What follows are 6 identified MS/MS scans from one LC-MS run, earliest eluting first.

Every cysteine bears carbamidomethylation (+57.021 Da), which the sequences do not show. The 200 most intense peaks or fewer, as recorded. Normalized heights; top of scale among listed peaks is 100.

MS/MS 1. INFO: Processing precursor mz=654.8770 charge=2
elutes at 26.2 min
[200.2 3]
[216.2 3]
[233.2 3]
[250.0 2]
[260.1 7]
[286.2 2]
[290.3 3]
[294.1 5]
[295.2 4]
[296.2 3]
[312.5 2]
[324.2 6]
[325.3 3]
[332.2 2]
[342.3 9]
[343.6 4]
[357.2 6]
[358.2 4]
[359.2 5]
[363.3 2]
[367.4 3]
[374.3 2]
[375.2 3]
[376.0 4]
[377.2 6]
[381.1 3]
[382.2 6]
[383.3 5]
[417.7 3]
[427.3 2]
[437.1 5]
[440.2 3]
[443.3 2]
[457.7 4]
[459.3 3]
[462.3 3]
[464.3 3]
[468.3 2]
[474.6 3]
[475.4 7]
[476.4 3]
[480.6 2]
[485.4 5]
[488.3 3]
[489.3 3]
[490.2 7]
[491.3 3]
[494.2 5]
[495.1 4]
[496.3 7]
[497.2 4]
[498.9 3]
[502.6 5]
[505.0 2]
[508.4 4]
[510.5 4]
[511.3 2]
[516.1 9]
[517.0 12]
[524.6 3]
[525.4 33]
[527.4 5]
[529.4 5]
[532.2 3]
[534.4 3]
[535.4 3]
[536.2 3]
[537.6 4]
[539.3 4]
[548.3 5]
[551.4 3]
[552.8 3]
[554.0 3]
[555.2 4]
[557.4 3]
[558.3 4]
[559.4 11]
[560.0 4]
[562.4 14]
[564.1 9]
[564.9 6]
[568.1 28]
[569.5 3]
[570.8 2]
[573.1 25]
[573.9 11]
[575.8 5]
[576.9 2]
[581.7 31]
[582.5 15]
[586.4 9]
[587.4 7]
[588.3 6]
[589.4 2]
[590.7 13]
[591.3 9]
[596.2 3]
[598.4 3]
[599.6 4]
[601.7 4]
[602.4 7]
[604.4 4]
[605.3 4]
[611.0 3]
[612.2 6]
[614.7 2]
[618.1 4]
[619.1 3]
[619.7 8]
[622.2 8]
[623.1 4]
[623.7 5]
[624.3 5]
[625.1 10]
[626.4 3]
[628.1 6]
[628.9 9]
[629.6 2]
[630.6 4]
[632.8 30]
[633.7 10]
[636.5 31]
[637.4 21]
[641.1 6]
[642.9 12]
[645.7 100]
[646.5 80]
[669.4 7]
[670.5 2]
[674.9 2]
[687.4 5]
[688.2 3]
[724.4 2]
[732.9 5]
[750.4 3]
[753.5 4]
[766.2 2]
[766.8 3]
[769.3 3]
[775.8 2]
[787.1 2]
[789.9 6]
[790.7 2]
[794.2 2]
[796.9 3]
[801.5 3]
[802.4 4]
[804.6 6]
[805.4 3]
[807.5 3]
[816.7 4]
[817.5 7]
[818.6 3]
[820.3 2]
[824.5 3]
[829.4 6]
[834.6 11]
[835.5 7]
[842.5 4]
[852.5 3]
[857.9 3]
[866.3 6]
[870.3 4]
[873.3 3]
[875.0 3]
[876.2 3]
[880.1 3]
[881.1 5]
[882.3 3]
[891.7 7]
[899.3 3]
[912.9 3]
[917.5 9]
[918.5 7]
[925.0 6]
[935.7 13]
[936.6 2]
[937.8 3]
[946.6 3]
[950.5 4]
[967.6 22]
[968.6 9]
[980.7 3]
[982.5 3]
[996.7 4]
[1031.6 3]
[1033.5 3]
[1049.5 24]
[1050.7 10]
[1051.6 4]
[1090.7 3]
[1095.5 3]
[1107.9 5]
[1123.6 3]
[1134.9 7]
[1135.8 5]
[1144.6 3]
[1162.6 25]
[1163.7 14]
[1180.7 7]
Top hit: GKRPFTFTNLK
Assignment confidence: confident, 99%
Calculated mass: 1307.7350 Da | Intensity explained: 26% | Cleavages seen: 7 of 10 | Species: Staphylococcus aureus
Fragment annotation: p-H2O²⁺ = 645.7, b9²⁺ = 525.4, b10²⁺ = 581.7, b10 = 1162.6, b9 = 1049.5, y8 = 967.6, b10 13C = 1163.7, y9²⁺ = 562.4, b8 = 935.7, b7 = 834.6, b9 13C = 1050.7, y8 13C = 968.6, b3 = 342.3, b5 = 586.4, b8-H2O = 917.5, b7 13C = 835.5, y3 = 374.3, b8 13C = 936.6

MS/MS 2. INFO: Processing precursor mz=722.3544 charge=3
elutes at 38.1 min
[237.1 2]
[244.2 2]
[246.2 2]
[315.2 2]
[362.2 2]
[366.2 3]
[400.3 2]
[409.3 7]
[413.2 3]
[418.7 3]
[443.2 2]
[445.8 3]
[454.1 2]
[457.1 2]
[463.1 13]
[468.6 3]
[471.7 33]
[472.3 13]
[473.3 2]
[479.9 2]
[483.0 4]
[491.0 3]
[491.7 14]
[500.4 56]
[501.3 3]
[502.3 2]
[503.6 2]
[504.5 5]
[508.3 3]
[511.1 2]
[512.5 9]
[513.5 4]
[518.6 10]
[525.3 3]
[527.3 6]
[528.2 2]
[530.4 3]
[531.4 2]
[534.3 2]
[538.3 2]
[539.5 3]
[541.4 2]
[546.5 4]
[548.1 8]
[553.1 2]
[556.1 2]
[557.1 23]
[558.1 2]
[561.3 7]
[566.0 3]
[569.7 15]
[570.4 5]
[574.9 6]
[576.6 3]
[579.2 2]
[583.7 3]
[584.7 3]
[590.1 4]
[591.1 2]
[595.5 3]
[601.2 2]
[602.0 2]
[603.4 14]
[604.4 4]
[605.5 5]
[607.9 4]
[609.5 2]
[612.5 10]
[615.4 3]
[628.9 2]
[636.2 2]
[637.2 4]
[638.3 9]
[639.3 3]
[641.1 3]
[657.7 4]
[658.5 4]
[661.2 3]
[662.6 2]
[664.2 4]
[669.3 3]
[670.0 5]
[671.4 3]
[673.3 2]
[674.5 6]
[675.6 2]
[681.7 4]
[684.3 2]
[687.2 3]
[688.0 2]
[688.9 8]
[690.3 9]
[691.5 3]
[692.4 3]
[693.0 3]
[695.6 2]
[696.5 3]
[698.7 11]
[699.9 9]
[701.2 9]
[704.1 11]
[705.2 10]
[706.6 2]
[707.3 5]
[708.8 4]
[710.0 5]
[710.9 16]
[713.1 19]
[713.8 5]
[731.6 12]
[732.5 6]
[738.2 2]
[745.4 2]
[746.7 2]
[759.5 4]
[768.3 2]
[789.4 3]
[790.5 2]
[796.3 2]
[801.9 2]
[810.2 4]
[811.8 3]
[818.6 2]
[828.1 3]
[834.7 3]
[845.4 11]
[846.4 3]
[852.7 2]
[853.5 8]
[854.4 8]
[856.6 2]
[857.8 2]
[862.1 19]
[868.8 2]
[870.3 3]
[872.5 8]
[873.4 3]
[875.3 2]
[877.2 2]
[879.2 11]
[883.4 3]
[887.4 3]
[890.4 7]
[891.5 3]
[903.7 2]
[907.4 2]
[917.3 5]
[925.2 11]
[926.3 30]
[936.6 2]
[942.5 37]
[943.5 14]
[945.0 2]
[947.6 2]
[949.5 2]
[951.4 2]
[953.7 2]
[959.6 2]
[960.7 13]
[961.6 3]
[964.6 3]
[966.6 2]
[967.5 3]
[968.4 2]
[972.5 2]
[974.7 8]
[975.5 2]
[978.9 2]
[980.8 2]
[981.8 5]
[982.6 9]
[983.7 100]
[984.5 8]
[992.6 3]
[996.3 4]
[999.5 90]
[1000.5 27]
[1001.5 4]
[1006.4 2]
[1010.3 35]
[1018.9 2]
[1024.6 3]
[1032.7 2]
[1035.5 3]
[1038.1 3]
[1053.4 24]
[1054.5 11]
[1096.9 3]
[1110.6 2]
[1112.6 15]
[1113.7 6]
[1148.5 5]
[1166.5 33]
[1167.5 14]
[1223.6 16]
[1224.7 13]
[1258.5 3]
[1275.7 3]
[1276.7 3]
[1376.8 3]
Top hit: AKDGASCVTYIGPNGAGHYVK
Assignment confidence: confident, 99%
Calculated mass: 2164.0371 Da | Intensity explained: 54% | Cleavages seen: 14 of 20 | Species: Staphylococcus aureus
Fragment annotation: y19²⁺ = 983.7, y10 = 999.5, y10²⁺ = 500.4, y9 = 942.5, b20²⁺ = 1010.3, b11 = 1166.5, y9²⁺ = 471.7, y18²⁺ = 926.3, y10 13C = 1000.5, b10 = 1053.4, y11²⁺ = 557.1, y16²⁺ = 862.1, b12 = 1223.6, y11 = 1112.6, y5 or b12-H2O²⁺ = 603.4, b11 13C = 1167.5, y9 13C = 943.5, b19²⁺ = 960.7, b12 13C = 1224.7, b10 13C = 1054.5, y20³⁺ = 698.7, y8 = 845.4, b18²⁺ = 879.2, b12²⁺ = 612.5, b7 = 690.3, y12²⁺ = 638.3, y13²⁺ = 688.9, b9 = 890.4, y3 = 409.3, y11 13C = 1113.7, b7 13C = 691.5, b9 13C = 891.5, y12 13C = 1276.7, y12 = 1275.7, b8 = 789.4, y8 13C = 846.4, b3 = 315.2, b5 = 443.2, b8 13C = 790.5

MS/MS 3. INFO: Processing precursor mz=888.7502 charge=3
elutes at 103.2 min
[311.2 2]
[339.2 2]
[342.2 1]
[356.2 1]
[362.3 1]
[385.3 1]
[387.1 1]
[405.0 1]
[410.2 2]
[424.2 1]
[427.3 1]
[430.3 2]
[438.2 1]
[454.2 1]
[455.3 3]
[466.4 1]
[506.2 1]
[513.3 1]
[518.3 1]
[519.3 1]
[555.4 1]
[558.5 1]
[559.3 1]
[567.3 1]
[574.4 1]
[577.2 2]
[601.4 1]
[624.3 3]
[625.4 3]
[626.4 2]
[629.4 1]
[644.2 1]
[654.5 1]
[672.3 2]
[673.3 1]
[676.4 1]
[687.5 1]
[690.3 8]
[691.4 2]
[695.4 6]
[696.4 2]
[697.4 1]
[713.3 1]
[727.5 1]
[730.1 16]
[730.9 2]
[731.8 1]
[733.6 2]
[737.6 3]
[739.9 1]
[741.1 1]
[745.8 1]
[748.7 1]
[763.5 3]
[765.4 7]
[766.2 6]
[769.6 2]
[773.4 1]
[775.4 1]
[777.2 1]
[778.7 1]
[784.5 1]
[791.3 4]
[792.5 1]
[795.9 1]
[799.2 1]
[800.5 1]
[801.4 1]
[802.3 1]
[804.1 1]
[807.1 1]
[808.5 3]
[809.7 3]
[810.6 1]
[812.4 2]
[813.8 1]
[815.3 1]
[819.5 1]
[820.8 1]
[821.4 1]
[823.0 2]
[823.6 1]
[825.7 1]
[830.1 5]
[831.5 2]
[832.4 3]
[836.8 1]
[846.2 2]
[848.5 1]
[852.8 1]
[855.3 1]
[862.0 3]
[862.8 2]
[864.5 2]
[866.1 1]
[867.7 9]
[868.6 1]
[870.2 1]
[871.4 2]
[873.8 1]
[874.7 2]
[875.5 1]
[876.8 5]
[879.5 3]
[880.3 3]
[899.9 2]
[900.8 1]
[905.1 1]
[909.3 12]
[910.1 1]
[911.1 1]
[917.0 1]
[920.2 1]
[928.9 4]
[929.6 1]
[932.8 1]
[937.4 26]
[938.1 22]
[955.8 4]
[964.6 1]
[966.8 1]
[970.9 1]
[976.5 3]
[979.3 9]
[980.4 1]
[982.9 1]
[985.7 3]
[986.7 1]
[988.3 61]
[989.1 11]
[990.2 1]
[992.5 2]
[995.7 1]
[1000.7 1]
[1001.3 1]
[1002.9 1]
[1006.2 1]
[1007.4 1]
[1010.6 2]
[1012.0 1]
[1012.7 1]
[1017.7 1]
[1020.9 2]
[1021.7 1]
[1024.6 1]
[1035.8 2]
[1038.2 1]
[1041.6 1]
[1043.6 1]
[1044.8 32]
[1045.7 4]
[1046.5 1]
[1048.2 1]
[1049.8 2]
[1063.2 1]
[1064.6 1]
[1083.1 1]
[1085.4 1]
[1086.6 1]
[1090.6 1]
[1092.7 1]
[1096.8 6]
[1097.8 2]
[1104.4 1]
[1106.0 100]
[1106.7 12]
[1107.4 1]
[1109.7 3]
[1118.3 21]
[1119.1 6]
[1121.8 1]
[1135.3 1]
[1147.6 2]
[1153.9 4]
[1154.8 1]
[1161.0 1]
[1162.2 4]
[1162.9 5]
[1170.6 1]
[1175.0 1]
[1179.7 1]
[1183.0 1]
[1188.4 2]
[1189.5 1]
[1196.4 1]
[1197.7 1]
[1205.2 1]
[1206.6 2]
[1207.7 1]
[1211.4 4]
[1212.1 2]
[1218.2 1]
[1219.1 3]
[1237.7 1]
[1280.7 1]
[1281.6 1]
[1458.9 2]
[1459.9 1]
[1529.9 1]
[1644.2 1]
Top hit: GDADAM(ox)ITGGTEAPITHMAIAGFSASR
Assignment confidence: confident, 99%
Calculated mass: 2663.2320 Da | Intensity explained: 39% | Cleavages seen: 15 of 26
Fragment annotation: y20²⁺ = 988.3, y21²⁺ = 1044.8, y19²⁺ = 937.4, y22²⁺ = 1118.3, y14²⁺ = 730.1, y18²⁺ = 909.3, y20-H2O²⁺ = 979.3, b7 = 690.3, y15²⁺ = 765.4, y7 = 695.4, y16²⁺ = 830.1, b8 = 791.3, y24²⁺ = 1211.4, y23²⁺ = 1153.9, y9 = 879.5, y6 = 624.3, y8 = 808.5, b20-H2O²⁺ = 976.5, b20²⁺ = 985.7, b21²⁺ = 1020.9, b13 = 1206.6, y14 = 1458.9, b13-H2O = 1188.4, y10 = 1010.6, y10-H2O = 992.5, b7 13C = 691.4, y7 13C = 696.4, y14 13C = 1459.9, b8 13C = 792.5, b13 13C = 1207.7, b13-H2O 13C = 1189.5

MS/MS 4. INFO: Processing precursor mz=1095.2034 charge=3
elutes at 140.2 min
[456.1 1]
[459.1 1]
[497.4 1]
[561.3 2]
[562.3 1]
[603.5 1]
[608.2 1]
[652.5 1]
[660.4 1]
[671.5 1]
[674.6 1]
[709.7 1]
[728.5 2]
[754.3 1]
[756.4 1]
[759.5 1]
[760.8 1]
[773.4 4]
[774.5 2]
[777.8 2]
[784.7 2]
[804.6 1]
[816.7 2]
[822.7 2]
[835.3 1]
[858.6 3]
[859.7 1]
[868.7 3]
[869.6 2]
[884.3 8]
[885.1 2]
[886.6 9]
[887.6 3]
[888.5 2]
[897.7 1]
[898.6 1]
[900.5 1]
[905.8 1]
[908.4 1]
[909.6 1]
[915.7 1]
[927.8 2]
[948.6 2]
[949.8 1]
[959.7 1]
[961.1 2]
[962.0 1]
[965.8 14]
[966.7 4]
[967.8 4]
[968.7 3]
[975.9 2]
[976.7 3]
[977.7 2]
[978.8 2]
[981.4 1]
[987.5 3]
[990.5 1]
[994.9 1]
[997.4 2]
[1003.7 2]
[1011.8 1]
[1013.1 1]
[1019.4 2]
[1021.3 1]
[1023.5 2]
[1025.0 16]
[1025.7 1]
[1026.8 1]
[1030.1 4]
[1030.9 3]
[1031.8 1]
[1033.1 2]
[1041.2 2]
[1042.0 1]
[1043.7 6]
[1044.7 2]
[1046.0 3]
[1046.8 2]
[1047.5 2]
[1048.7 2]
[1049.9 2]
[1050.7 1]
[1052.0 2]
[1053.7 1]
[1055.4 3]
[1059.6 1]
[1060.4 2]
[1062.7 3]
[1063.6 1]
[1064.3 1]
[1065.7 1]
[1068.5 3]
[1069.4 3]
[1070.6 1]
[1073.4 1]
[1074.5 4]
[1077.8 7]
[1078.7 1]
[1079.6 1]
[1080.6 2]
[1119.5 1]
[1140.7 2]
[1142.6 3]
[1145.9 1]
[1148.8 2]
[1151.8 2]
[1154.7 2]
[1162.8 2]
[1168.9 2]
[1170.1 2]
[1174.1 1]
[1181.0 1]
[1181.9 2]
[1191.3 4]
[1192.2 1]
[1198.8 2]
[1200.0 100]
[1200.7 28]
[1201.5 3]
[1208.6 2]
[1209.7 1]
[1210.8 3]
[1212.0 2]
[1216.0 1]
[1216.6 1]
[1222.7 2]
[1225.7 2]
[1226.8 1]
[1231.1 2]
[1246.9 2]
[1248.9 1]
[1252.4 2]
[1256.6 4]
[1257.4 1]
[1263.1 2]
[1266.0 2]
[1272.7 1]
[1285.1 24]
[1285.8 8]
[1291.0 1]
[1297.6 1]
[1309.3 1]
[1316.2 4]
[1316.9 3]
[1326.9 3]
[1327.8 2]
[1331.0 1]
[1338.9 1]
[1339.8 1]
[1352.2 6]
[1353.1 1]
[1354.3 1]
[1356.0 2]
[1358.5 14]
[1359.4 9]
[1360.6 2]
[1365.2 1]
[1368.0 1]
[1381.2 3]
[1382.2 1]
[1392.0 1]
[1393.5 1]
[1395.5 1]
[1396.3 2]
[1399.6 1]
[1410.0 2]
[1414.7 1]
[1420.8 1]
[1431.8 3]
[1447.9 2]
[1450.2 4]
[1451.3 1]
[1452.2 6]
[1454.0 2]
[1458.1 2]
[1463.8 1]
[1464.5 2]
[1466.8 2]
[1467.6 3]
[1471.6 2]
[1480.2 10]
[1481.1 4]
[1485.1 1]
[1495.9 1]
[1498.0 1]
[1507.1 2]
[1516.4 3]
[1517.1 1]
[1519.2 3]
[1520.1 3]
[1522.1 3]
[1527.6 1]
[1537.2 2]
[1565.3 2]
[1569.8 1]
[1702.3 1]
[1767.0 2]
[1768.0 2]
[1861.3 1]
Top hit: VLIGWM(ox)GLPEIEYPTDNEGWAHCLTIPR
Assignment confidence: fairly confident, 90%
Calculated mass: 3282.5842 Da | Intensity explained: 33% | Cleavages seen: 9 of 27 | Species: Staphylococcus aureus
Fragment annotation: y20²⁺ = 1200.0, y22²⁺ = 1285.1, y16²⁺ = 965.8, y23²⁺ = 1358.5, b8 = 886.6, y15²⁺ = 884.3, y17²⁺ = 1030.1, b7 = 773.4, b25²⁺ = 1450.2, b8 13C = 887.6, y10 = 1210.8, b11 = 1225.7, y15 = 1767.0, b7 13C = 774.5, y15 13C = 1768.0, b11 13C = 1226.8

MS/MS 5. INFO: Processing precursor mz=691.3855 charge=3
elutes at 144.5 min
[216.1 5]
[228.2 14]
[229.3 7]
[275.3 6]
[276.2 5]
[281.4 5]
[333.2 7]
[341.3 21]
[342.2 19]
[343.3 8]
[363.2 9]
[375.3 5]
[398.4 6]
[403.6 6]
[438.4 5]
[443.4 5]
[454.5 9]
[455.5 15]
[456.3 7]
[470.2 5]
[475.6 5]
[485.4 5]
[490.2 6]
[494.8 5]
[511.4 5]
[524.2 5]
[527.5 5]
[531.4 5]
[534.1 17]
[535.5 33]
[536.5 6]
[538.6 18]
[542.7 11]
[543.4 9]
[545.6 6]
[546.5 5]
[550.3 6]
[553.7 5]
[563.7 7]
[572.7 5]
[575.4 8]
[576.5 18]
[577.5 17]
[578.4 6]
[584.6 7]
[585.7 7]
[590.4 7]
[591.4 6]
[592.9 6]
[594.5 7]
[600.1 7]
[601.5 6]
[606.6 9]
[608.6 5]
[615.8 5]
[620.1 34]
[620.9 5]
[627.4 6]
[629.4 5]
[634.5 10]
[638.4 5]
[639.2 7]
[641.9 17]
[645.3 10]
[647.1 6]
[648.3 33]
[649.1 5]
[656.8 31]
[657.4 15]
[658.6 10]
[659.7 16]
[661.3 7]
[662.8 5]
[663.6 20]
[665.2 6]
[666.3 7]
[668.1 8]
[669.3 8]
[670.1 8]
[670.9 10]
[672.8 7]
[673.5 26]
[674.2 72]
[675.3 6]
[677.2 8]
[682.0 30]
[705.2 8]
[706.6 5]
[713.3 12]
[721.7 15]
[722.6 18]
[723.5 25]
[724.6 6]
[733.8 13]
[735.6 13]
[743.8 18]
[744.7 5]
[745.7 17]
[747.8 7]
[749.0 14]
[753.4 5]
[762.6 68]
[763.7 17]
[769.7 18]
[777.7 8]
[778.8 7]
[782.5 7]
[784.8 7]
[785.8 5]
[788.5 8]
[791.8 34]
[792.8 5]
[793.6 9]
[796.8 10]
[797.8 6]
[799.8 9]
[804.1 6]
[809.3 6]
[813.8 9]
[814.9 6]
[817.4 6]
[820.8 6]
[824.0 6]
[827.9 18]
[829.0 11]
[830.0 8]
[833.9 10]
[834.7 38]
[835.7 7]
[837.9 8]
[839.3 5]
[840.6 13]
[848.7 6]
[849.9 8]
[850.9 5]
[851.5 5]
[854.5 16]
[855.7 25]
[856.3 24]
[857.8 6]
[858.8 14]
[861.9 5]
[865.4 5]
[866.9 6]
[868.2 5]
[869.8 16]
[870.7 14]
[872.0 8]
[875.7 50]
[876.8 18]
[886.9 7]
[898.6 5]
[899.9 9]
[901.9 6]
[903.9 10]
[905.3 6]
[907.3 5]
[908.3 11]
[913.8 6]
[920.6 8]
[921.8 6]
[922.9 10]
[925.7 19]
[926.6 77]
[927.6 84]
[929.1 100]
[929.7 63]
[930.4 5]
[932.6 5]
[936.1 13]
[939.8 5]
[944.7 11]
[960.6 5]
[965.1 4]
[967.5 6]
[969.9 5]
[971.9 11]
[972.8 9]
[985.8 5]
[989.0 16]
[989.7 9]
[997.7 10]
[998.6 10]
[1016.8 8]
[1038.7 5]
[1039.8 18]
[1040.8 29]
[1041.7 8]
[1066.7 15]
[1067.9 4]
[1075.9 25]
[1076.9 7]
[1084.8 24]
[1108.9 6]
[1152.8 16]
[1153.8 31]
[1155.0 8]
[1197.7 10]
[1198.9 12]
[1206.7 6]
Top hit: SQFKDEVYSLLNIFLKK
Assignment confidence: confident, 99%
Calculated mass: 2071.1354 Da | Intensity explained: 20% | Cleavages seen: 10 of 16 | Species: Staphylococcus aureus
Fragment annotation: y15²⁺ = 929.1, y6 = 762.6, y7 = 875.7, y10²⁺ = 620.1, y13²⁺ = 791.8, y4 = 535.5, y9 = 1075.9, y14²⁺ = 855.7, y9²⁺ = 538.6, y7 13C = 876.8, b13²⁺ = 769.7, y6 13C = 763.7, b12²⁺ = 713.3, b10 = 1197.7, b8 = 997.7, b15²⁺ = 899.9, b3 = 363.2, y9 13C = 1076.9, y2 = 275.3, y4 13C = 536.5

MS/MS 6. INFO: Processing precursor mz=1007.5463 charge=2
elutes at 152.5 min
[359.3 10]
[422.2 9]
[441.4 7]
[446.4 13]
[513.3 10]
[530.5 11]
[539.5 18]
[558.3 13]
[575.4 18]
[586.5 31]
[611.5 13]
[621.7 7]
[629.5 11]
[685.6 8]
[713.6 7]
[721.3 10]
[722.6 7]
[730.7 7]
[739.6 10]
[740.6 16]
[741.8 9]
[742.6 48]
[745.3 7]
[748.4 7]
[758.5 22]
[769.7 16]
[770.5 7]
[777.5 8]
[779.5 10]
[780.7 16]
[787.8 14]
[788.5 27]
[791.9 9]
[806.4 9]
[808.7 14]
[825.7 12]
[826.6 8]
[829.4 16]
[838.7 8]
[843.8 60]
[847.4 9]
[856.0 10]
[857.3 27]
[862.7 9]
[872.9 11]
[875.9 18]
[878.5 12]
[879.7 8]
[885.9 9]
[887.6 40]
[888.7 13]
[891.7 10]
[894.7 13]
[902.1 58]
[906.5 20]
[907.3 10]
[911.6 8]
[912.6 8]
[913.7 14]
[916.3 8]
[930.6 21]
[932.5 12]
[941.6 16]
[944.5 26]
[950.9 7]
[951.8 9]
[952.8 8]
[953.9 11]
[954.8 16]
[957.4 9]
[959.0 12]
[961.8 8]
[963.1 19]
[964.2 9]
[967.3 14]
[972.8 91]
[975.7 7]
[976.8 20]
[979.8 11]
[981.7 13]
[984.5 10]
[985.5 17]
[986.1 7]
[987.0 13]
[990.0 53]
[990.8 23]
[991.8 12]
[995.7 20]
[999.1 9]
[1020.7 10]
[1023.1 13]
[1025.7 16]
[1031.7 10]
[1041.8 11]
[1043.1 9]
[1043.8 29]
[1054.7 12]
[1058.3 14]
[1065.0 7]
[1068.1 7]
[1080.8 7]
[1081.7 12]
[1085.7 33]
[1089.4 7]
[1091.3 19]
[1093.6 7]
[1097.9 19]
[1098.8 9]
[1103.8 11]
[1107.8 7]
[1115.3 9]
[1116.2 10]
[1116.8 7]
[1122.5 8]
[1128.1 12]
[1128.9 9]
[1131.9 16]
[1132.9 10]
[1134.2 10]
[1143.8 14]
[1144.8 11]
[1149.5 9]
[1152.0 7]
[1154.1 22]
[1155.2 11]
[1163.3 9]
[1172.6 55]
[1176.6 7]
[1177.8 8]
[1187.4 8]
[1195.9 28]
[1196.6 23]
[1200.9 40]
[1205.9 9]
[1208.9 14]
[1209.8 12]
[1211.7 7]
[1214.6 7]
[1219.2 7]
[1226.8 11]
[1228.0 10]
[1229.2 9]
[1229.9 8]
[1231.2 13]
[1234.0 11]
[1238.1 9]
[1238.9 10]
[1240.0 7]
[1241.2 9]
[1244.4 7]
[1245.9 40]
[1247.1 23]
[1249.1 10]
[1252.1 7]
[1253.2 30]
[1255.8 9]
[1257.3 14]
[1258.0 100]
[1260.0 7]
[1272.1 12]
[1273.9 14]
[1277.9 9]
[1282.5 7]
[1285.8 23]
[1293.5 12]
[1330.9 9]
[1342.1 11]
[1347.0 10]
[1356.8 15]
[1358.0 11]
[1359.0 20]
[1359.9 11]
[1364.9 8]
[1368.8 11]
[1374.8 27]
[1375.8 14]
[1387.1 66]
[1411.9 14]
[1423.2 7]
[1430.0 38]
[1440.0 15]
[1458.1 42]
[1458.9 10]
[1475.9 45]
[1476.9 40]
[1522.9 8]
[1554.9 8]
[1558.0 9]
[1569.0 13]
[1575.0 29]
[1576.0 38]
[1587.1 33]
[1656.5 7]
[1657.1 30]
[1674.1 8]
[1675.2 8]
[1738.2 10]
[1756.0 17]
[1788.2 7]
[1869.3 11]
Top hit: KVLVVTENEDVNVELSAR
Assignment confidence: confident, 99%
Calculated mass: 2013.0742 Da | Intensity explained: 14% | Cleavages seen: 10 of 17 | Species: Staphylococcus aureus
Fragment annotation: y13 = 1475.9, y11 = 1245.9, y8 = 887.6, y13 13C = 1476.9, y14 = 1575.0, y12 = 1374.8, y7 = 788.5, b9-NH3 = 995.7, y5 = 575.4, b5 = 539.5, b7 = 769.7, y10 = 1131.9, b13 = 1440.0, y12 13C = 1375.8, y8 13C = 888.7, y4 = 446.4, b14 = 1569.0, b11 = 1226.8, y10 13C = 1132.9, b11 13C = 1228.0, y15 = 1674.1, y15 13C = 1675.2

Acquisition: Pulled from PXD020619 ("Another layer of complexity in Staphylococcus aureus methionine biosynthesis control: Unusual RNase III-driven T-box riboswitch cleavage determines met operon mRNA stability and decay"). Sampled organism(s): Staphylococcus aureus subsp. aureus str. Newman. Recorded for this sample: strain: Newman; material: cells; medium: chemically defined medium without methionine; treatment: methionine addition after methionine deprivation; dose: 10 mM methionine; time: 60 min after methionine addition; method: Orbitrap Elite, label-free. Proteins were proteolysed with trypsin. Peptides were fragmented with CID. Expect fragment mass errors of up to 0.5 m/z.